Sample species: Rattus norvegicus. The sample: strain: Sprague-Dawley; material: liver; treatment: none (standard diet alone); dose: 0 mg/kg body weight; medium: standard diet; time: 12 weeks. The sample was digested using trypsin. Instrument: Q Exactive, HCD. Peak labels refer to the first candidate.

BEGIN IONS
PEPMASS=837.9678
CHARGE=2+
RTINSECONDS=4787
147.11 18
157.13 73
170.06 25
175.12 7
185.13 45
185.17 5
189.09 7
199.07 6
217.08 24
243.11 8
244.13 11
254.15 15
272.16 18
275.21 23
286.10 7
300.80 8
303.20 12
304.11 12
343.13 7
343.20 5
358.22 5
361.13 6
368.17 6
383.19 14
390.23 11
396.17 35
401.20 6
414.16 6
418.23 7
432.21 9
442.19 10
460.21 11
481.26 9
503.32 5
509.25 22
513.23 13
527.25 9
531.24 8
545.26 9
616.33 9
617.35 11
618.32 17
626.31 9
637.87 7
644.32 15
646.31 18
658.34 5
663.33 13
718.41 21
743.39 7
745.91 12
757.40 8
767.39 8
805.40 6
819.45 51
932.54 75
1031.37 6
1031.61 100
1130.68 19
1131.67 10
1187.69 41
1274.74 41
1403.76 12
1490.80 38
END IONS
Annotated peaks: {"147.11": "y(1)+", "157.13": "a(2)+", "185.13": "b(2)+", "189.09": "int. SE-CO", "199.07": "int. SE-H2O", "217.08": "int. SE", "244.13": "int. DK", "254.15": "b(3)-H2O+", "272.16": "b(3)+", "275.21": "y(2)+", "286.10": "int. SES-H2O", "304.11": "int. SES", "343.20": "int. SGVV", "361.13": "int. SESG", "383.19": "b(4)-H2O+", "390.23": "y(3)+", "401.20": "b(4)+", "503.32": "y(4)+", "527.25": "b(6)-H2O+", "545.26": "b(6)+", "616.33": "a(7)+", "617.35": "y(5)+", "626.31": "b(7)-H2O+", "637.87": "y(12)++", "644.32": "b(7)+", "718.41": "y(6)+", "743.39": "b(8)+", "745.91": "y(14)++", "819.45": "y(7)+", "932.54": "y(8)+", "1031.61": "y(9)+", "1130.68": "y(10)+", "1187.69": "y(11)+", "1274.74": "y(12)+", "1403.76": "y(13)+", "1490.80": "y(14)+"}
Peptide: AISESGVVLTTNLDKK [0.99]
Molecular formula: C72H127N19O26; Calculated monoisotopic mass: 1673.9200 Da; Error: +0.6 ppm; Cleavages seen: 14 of 15; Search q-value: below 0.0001; Taxon: Rattus norvegicus; Order not fixed by the main ion series: A1-I2